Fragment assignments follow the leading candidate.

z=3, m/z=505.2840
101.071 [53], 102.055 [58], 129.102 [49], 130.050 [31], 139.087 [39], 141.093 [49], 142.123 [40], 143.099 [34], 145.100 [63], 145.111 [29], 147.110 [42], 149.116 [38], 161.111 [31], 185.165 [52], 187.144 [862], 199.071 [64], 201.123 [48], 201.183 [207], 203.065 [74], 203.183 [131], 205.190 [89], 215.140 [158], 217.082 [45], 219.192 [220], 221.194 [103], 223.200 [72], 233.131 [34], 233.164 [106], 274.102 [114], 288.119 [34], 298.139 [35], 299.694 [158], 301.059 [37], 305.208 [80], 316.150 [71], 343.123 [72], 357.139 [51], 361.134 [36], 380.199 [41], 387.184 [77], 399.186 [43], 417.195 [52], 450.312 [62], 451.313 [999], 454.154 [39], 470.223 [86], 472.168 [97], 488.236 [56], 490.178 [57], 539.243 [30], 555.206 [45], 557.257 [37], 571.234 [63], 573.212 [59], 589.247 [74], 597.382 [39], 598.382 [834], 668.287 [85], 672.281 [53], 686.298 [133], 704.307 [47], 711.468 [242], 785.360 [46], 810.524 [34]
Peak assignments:
imm(E): 102.055
a(2): 187.144
int SE-18: 199.071
int IS: 201.123
int SD: 203.065
b(2): 215.140
int SE: 217.082
int SDA: 274.102
int ASE: 288.119
int ISD-18: 298.139
y(2)^2: 299.694
cleaved tag: 305.208
int ISD: 316.150
int SDAS: 361.134
int ISDA: 387.184
b(4)-18: 399.186
b(4): 417.195
y(1): 451.313
b(5)-18: 470.223
b(5): 488.236
b(6)-18: 557.257
y(2): 598.382
b(7)-18: 686.298
b(7): 704.307
y(3): 711.468
b(8)-18: 785.360
y(4): 810.524
Proposed sequence: TISDASEVLFK[iTRAQ8plex]
Chance of being right: 0.99
Elemental formula: C61[13C]7H112N15[15N]O22; Monoisotopic mass: 1512.8342 Da; Mass error: -2.7 ppm; Species: Penaeus vannamei; Measured neutral mass: 1512.830 Da; Order not shown by the fragments: T1-I2, S3-D4, S6-E7

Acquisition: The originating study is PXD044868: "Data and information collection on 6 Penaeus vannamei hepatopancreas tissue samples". The biological source of the sample is Penaeus vannamei. Digested with trypsin. The peptides were measured on Q Exactive HF.